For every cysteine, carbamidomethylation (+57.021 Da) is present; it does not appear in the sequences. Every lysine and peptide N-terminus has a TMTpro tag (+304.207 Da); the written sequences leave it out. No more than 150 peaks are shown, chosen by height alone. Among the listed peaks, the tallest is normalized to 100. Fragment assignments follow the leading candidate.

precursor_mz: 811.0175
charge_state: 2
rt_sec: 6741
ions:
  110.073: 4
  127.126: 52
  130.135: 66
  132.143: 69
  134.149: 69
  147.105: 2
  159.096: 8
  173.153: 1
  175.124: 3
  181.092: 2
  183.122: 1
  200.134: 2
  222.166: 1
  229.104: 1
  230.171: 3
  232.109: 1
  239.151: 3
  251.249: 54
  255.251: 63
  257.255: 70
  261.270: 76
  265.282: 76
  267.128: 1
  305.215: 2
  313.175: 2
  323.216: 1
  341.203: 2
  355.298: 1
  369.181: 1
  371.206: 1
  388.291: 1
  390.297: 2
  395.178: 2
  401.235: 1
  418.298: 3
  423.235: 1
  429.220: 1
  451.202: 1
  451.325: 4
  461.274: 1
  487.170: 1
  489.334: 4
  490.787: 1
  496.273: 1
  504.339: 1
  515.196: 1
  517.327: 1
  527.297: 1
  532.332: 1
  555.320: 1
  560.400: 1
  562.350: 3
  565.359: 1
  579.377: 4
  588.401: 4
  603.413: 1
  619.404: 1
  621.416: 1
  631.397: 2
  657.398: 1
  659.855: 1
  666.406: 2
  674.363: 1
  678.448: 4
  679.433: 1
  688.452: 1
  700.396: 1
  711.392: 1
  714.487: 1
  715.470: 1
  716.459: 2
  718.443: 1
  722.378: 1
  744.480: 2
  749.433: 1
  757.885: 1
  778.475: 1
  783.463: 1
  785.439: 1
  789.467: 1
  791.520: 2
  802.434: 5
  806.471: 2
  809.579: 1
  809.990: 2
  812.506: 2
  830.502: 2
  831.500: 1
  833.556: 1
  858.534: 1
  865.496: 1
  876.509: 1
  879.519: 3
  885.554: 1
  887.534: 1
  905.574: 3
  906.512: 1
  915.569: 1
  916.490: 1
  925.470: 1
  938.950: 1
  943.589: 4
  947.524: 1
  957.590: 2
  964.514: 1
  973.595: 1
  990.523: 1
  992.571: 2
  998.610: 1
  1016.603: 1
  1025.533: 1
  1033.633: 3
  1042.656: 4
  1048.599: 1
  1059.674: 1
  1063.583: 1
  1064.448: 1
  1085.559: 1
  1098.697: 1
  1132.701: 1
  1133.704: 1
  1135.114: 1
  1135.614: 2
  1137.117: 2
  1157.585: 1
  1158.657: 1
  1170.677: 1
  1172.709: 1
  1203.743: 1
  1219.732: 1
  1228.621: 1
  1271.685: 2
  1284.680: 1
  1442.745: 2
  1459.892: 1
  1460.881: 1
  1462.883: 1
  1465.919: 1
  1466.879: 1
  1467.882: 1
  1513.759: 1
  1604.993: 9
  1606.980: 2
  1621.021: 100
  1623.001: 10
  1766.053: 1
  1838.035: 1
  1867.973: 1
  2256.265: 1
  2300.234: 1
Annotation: y1 at 451.33, y2 at 579.38, y3 at 678.45, y4 at 791.52, y5 at 905.57, y6 at 1033.63, y6^2 at 517.33, y7 at 1132.70, y8 at 1203.74, b1 at 418.30, b2 at 489.33, b3 at 588.40, b4 at 716.46, b5 at 830.50, b6 at 943.59, b7 at 1042.66, y2-17 at 562.35, y6-17 at 1016.60, a1 at 390.30, a3 at 560.40, p at 1621.02, tag ion at 305.22, reporter ion at 127.13, reporter ion at 130.14, reporter ion at 132.14, reporter ion at 134.15, b5 13C at 831.50, y7 13C at 1133.70
Best match: LAVQNLVQK (good)
Formula: C61[13C]14H131N15[15N]4O19 | Error: -0.9 ppm | Share of listed intensity explained: 46% | Bond coverage: 8 of 8 | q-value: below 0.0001

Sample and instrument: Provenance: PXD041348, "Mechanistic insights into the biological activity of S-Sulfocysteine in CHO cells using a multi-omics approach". Species of origin: Cricetulus griseus. Cell pellets lysed in RIPA, reduced/alkylated, on-bead trypsin digestion (KingFisher), TMTpro 16plex labeling, mixed, high-pH reversed-phase fractionation; nanoLC on Aurora C18 column with timsTOF Pro in DDA-PASEF positive mode. Conditions of this sample: run type: fraction series; strain: CHO-K1 GS; material: cells; extract: tryptic peptides, high pH reversed-phase fraction; fraction: fraction 4. The digesting enzyme was trypsin. Spectra from timsTOF Pro.